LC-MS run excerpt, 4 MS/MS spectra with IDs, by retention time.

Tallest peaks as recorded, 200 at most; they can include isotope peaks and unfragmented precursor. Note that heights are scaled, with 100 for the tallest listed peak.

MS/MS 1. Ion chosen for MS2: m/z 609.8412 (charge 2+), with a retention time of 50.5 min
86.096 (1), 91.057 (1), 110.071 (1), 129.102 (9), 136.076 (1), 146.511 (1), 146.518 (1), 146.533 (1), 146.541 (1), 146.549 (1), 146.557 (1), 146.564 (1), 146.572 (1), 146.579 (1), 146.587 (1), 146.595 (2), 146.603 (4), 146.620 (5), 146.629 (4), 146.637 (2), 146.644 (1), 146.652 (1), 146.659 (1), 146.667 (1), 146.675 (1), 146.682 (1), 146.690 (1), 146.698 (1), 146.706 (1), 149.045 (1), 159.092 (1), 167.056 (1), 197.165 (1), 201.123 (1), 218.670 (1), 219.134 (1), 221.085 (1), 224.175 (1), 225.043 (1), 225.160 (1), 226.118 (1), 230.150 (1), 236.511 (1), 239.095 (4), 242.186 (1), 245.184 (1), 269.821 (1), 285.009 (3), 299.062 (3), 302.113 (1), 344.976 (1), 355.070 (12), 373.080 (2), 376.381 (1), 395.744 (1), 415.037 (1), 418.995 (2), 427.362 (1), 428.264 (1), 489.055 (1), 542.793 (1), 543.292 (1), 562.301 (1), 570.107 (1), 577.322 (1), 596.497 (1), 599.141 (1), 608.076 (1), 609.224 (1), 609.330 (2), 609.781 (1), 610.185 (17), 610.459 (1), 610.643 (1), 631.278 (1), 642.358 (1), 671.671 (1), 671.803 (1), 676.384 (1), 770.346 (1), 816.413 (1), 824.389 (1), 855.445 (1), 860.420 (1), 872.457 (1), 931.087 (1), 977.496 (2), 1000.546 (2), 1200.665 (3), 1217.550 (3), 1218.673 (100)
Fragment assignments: [(219.134, "y2"), (577.322, "y5"), (676.384, "y6"), (977.496, "y8"), (242.186, "b2"), (428.264, "b3"), (543.292, "b4"), (642.358, "b5"), (872.457, "b7"), (1000.546, "b8"), (201.123, "y2-H2O"), (224.175, "b2-H2O"), (225.160, "b2-NH3"), (542.793, "b9-NH3 2+"), (1218.673, "p"), (86.096, "Imm-L/I"), (159.092, "Imm-W")]
ID: KIWDVETKTV, probability 90%

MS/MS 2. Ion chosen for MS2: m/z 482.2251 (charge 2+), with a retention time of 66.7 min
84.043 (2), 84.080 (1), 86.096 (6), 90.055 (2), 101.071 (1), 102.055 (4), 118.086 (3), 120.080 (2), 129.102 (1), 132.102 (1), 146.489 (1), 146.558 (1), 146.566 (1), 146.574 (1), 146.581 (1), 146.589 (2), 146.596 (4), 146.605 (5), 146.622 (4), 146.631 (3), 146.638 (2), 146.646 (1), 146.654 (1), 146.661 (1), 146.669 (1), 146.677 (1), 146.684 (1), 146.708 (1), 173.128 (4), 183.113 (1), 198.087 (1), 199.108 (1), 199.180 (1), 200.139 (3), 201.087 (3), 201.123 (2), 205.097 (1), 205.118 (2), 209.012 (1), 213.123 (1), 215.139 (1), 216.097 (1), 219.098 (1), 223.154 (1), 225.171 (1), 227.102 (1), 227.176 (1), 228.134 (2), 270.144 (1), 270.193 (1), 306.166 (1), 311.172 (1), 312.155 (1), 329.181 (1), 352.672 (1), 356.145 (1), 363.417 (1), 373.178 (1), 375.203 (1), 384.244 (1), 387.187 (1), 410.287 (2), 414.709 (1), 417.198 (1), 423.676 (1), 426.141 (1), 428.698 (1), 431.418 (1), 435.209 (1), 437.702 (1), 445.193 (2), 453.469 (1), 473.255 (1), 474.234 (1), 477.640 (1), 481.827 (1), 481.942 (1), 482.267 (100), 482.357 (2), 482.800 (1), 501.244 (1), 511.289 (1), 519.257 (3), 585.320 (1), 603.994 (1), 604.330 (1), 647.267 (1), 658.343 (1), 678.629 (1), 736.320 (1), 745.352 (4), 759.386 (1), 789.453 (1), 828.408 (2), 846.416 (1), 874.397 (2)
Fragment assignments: [(90.055, "y1"), (219.098, "y2"), (445.193, "y4"), (736.320, "y7"), (228.134, "b2"), (375.203, "b3"), (519.257, "b5"), (745.352, "b7"), (874.397, "b8"), (201.087, "y2-H2O"), (501.244, "b5-H2O"), (200.139, "a2"), (356.145, "PEE internal"), (86.096, "Imm-L/I"), (102.055, "Imm-E"), (120.080, "Imm-F")]
ID: NLFGSPEEA, probability 95%

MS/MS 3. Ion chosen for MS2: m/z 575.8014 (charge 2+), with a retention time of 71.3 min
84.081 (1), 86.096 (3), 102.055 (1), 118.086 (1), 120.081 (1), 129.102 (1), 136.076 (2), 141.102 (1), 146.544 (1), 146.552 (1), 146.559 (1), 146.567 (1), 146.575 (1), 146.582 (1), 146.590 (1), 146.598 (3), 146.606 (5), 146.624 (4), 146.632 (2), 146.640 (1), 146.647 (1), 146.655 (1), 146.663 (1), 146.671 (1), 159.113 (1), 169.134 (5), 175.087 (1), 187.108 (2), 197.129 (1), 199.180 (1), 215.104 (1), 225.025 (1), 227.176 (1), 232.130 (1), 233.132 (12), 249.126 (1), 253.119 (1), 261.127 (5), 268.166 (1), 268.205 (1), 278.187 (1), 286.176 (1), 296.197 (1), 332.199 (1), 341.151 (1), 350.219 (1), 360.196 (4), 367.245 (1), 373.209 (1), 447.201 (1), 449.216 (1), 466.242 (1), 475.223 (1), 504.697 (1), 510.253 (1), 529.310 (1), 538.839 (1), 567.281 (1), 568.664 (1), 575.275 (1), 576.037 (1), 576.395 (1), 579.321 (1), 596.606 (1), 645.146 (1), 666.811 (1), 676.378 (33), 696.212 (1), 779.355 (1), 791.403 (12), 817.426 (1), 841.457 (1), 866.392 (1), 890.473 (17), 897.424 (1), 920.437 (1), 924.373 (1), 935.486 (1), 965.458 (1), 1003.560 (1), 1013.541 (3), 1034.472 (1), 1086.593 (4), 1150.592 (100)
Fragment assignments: [(466.242, "y4"), (579.321, "y5"), (676.378, "y6"), (791.403, "y7"), (890.473, "y8"), (1003.560, "y9"), (261.127, "b2"), (360.196, "b3"), (475.223, "b4"), (841.457, "b7"), (449.216, "y4-NH3"), (197.129, "b2-CH4SO"), (296.197, "b3-CH4SO"), (233.132, "a2"), (332.199, "a3"), (567.281, "p-NH3 2+"), (1150.592, "p"), (367.245, "PLR internal"), (86.096, "Imm-L/I"), (120.081, "Imm-F")]
ID: M[+15.9949]IVDPLRSGF, probability 90%
Further peaks fit a co-eluting peptide: SVVSPSSFENV (2+), giving y1 118.086, b2 187.108, y2 232.130, b3 286.176, b4 373.209, y7 779.355, y8 866.392, b9 920.437, y9 965.458

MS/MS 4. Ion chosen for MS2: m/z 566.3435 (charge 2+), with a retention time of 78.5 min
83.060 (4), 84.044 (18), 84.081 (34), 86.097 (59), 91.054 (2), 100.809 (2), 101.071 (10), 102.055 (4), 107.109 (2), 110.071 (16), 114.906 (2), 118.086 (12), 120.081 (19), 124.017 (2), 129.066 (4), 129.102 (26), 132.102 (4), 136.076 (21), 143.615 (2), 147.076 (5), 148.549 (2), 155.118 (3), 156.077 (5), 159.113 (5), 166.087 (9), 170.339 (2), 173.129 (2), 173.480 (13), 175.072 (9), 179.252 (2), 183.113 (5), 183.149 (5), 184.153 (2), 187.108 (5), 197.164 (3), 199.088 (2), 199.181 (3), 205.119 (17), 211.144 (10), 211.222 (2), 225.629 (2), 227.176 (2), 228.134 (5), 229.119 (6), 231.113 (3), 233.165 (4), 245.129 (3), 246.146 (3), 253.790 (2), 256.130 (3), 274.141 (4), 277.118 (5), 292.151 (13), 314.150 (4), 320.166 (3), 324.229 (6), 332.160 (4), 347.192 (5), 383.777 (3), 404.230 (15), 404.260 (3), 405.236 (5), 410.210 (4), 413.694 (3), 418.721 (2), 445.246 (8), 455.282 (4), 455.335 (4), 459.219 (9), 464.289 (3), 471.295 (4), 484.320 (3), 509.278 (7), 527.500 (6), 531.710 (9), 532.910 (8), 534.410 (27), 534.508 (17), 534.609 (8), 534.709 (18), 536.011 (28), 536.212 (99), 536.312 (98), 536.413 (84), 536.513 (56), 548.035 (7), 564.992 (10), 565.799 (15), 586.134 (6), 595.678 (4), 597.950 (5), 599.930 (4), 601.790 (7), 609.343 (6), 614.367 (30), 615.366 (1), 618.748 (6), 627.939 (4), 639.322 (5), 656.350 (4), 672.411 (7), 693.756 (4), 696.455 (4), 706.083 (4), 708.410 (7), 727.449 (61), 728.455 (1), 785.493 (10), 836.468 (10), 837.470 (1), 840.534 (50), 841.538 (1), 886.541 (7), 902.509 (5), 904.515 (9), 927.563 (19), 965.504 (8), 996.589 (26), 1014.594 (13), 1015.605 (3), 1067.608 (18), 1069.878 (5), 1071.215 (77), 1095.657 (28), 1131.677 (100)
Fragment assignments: [(118.086, "y1"), (205.119, "y2"), (292.151, "y3"), (404.230, "b3"), (614.367, "b5"), (727.449, "b6"), (840.534, "b7"), (927.563, "b8"), (464.289, "b8 2+"), (1014.594, "b9"), (187.108, "y2-H2O"), (274.141, "y3-H2O"), (455.282, "b8-H2O 2+"), (996.589, "b9-H2O"), (1131.677, "p"), (324.229, "PLI internal"), (471.295, "FPLI internal"), (84.044, "Imm-Q-NH3"), (84.081, "Imm-K-NH3"), (86.097, "Imm-L/I"), (101.071, "Imm-Q"), (120.081, "Imm-F"), (405.236, "b3 isotope"), (615.366, "b5 isotope"), (728.455, "b6 isotope"), (841.538, "b7 isotope"), (1015.605, "b9 isotope")]
ID: KQFPLIISSV, probability 99%

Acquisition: Sampled organism(s): Homo sapiens. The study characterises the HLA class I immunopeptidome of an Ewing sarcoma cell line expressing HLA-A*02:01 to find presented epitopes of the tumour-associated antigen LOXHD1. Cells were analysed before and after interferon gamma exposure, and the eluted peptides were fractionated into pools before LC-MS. Recorded for this sample: run type: fraction series; strain: SK-N-MC expressing HLA-A*02:01; material: cells; health: Ewing sarcoma; treatment: untreated; extract: HLA class I peptides (bb7.2 immunoprecipitation); fraction: 9. Protease treatment was omitted before the peptides were measured. Mass spectrometer: Orbitrap Fusion.